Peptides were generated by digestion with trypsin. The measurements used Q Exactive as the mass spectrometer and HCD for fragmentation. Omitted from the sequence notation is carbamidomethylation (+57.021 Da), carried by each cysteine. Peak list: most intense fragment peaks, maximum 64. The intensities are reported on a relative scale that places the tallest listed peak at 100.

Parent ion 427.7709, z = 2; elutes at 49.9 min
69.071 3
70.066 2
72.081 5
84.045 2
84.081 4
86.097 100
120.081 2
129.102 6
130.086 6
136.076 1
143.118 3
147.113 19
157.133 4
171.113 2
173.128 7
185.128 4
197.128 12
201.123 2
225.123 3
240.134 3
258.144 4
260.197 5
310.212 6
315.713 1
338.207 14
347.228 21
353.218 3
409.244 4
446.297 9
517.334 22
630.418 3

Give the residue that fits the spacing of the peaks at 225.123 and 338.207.
Subtraction gives 113.084, which matches the residue mass of leucine or isoleucine (L/I) (113.084).

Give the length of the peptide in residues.
8 residues.

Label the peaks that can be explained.
72.081: immonium V | 84.045: a(1) | 84.081: immonium K-NH3 | 86.097: immonium L/I | 129.102: y(1)-H2O | 130.086: y(1)-NH3 | 143.118: int AV-CO | 147.113: y(1) | 157.133: int IA-CO | 171.113: int AV | 173.128: int SI-CO | 185.128: int IA | 197.128: a(2) | 201.123: int SI | 225.123: b(2) | 240.134: int AVS-H2O | 258.144: int AVS | 260.197: y(2) | 310.212: a(3) | 315.713: y(6)^2+ | 338.207: b(3) | 347.228: y(3) | 409.244: b(4) | 446.297: y(4) | 517.334: y(5) | 630.418: y(6)

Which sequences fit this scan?
[Gln->pyro-Glu]-QLIAVSIK
Confidence: 0.99

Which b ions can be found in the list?
b2, b3 and b4.

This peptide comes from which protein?
Uncharacterized protein (COPRO5265_1216, B5Y9S5, Coprothermobacter proteolyticus), residues 354 to 361.